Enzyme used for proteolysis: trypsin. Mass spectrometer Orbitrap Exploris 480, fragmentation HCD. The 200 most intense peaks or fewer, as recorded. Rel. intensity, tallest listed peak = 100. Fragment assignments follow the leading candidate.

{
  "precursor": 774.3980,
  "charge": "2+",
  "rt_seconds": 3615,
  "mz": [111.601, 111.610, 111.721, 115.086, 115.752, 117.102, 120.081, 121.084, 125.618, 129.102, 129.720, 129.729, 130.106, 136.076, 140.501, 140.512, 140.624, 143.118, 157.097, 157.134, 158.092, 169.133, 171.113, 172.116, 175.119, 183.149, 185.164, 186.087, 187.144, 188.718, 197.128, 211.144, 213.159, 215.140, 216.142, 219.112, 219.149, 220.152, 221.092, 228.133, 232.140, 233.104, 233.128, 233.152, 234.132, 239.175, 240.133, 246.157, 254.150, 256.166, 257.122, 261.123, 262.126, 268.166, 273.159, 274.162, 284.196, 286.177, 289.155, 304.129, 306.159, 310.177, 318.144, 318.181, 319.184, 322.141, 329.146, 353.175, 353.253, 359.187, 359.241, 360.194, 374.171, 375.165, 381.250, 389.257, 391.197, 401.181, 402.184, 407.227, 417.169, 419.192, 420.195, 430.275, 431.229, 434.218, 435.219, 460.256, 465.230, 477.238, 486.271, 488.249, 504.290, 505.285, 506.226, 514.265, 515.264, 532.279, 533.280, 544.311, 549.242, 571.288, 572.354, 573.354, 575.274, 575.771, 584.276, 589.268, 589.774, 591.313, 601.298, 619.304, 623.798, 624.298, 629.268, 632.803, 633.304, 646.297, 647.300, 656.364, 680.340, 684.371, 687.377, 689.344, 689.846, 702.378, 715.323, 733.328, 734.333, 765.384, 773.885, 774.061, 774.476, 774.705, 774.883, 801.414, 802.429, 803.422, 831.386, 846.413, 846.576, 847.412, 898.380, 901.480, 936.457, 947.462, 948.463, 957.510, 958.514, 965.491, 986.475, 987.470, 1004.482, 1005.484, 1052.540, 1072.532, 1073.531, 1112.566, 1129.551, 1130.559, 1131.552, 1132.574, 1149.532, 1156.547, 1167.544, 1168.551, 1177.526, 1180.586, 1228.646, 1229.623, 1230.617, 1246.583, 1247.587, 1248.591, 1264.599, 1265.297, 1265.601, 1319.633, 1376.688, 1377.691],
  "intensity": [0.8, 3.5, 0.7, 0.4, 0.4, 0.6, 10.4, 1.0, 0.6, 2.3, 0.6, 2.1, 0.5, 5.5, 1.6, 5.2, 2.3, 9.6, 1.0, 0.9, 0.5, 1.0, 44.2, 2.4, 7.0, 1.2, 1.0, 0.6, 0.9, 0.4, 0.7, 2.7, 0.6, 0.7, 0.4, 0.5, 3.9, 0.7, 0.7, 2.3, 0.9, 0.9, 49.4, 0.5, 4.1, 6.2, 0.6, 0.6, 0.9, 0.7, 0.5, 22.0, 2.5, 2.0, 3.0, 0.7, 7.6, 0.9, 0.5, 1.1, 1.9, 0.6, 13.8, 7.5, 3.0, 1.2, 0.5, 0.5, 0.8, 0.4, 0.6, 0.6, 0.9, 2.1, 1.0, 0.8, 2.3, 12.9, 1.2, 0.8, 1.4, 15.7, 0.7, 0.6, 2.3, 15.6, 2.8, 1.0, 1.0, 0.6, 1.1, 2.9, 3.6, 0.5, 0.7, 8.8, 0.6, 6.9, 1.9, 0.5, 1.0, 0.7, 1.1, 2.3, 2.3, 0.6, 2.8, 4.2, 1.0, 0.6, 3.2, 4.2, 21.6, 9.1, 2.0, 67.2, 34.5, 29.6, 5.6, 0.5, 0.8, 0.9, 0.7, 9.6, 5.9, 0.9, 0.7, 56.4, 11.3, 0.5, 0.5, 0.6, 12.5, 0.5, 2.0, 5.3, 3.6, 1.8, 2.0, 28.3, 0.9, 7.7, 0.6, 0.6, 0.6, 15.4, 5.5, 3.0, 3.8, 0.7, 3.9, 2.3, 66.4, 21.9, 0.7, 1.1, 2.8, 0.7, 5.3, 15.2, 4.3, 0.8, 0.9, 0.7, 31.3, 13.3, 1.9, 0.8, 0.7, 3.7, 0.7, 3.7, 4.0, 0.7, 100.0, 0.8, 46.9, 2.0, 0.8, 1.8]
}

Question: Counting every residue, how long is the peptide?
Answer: The peptide has 14 residues.

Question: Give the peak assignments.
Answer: 175.119 [y1]; 306.159 [y2]; 434.218 [y3]; 549.242 [y4]; 646.297 [y5]; 733.328 [y6]; 846.413 [y7]; 947.462 [y8]; 1004.482 [y9]; 1167.544 [y10]; 584.276 [y10²⁺]; 1264.599 [y11]; 632.803 [y11²⁺]; 1377.691 [y12]; 689.344 [y12²⁺]; 171.113 [b2]; 284.196 [b3]; 381.250 [b4]; 544.311 [b5]; 702.378 [b7]; 158.092 [y1-NH3]; 629.268 [y5-NH3]; 715.323 [y6-H2O]; 465.230 [y8-H2O²⁺]; 986.475 [y9-H2O]; 1149.532 [y10-H2O]; 575.274 [y10-H2O²⁺]; 1246.583 [y11-H2O]; 623.798 [y11-H2O²⁺]; 680.340 [y12-H2O²⁺]; 684.371 [b7-H2O]; 143.118 [a2]; 353.253 [a4]; 765.384 [precursor-H2O²⁺]; 183.149 [internal-IP-CO]; 187.144 [internal-TI-CO]; 197.128 [internal-TI-H2O]; 211.144 [internal-IP]; 215.140 [internal-TI]; 221.092 [internal-YG]; 233.128 [internal-PY-CO]; 261.123 [internal-PY]; 304.129 [internal-YGT-H2O]; 318.144 [internal-PYG]; 322.141 [internal-YGT]; 419.192 [internal-PYGT]; 431.229 [internal-IPYG]; 532.279 [internal-PYGTI]; 619.304 [internal-PYGTIS]; 136.076 [imm(Y)]; 172.116 [b2 iso1]; 234.132 [internal-PY-CO iso1]; 262.126 [internal-PY iso1]; 420.195 [internal-PYGT iso1]; 435.219 [y3 iso1]; 533.280 [internal-PYGTI iso1]; 575.771 [y10-H2O²⁺ iso1]; 624.298 [y11-H2O²⁺ iso1]; 633.304 [y11²⁺ iso1]; 647.300 [y5 iso1]; 689.846 [y12²⁺ iso1]; 734.333 [y6 iso1]; 847.412 [y7 iso1]; 948.463 [y8 iso1]; 987.470 [y9-H2O iso1]; 1005.484 [y9 iso1]; 1168.551 [y10 iso1]; 1247.587 [y11-H2O iso1]; 1248.591 [y11-H2O iso2]; 1265.601 [y11 iso1]

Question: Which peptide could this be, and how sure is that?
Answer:
1. VAIPYGTISPDQMR [99%]